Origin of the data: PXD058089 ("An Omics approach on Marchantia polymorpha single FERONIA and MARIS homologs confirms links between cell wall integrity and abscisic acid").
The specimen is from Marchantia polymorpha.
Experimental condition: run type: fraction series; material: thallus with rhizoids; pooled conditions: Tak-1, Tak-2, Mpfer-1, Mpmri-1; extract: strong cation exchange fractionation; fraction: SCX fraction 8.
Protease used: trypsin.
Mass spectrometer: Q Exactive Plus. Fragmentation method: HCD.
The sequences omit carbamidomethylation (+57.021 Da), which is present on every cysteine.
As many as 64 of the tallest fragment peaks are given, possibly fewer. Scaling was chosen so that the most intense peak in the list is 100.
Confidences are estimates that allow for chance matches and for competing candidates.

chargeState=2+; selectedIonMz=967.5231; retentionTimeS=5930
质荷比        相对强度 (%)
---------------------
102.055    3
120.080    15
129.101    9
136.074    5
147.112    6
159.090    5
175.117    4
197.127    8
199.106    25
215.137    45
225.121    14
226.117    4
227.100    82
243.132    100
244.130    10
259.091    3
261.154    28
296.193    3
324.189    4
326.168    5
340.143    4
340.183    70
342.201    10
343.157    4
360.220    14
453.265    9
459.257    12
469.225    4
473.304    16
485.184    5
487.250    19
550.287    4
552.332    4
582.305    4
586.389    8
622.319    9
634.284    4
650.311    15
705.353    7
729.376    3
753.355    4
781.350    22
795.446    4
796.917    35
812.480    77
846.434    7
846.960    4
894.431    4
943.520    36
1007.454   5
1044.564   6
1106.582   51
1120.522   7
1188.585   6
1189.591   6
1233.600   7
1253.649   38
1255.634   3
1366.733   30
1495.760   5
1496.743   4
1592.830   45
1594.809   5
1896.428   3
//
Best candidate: ELVPELFYMPEILVNK
Estimated probability: 0.99
Molecular formula: C92H144N18O25S | Calculated mass: 1933.0271 Da | Precursor error: +2.4 ppm | Bond coverage: 12 of 15 | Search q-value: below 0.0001 | Observed mass: 1933.032 Da | Order not fixed by the main ion series: E1-L2, P4-E5, P10-E11
Marked peaks: [(147.112, "y(1)"), (261.154, "y(2)"), (360.220, "y(3)"), (473.304, "y(4)"), (586.389, "y(5)"), (812.480, "y(7)"), (943.520, "y(8)"), (1106.582, "y(9)"), (1253.649, "y(10)"), (1366.733, "y(11)"), (1592.830, "y(13)"), (796.917, "y(13)(2+)"), (243.132, "b(2)"), (342.201, "b(3)"), (129.101, "y(1)-18"), (244.130, "y(2)-17"), (225.121, "b(2)-18"), (324.189, "b(3)-18"), (550.287, "b(5)-18"), (102.055, "a(1)"), (215.137, "a(2)"), (197.127, "int VP"), (199.106, "int PE-28"), (227.100, "int PE"), (326.168, "int VPE"), (340.183, "int PEL"), (453.265, "int PEIL"), (487.250, "int PELF"), (552.332, "int PEILV"), (650.311, "int PELFY"), (781.350, "int PELFYM"), (120.080, "Imm-F"), (136.074, "Imm-Y")]